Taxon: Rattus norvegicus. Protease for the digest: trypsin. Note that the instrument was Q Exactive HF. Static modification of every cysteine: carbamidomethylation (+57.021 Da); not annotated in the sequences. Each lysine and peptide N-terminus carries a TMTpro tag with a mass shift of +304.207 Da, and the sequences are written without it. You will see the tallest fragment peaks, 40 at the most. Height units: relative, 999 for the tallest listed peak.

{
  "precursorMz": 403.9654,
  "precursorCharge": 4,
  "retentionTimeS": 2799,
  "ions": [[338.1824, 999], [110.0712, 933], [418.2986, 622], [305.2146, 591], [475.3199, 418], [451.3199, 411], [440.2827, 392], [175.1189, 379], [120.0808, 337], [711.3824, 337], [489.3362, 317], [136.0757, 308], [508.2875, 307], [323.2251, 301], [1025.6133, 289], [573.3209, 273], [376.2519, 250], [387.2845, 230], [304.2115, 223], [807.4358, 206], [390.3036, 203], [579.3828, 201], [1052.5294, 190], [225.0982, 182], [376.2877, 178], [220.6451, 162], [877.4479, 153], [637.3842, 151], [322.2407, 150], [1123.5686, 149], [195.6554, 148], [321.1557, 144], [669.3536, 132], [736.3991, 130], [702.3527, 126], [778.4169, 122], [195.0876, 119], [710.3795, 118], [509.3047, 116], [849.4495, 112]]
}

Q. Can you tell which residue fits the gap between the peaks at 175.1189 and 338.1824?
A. The match is tyrosine (Y): gap 163.0635, residue mass 163.0633.

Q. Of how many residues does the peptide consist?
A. Its length is 11 residues.

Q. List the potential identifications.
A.
* NYSHALDGLYR | confident

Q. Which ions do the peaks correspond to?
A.
110.0712 → imm(H)
136.0757 → imm(Y)
175.1189 → y(1)
305.2146 → intact tag
321.1557 → y(2)-NH3
338.1824 → y(2)
508.2875 → y(4)
669.3536 → b(3)
736.3991 → y(6)
807.4358 → y(7)
849.4495 → a(5)
877.4479 → b(5)

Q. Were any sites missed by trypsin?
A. No missed sites.

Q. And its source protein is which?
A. Mitochondrial dicarboxylate carrier (Slc25a10, O89035), residues 139 to 149.

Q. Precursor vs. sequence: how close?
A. Taking 403.9655 as the calculated m/z, the error equals -0.3 ppm.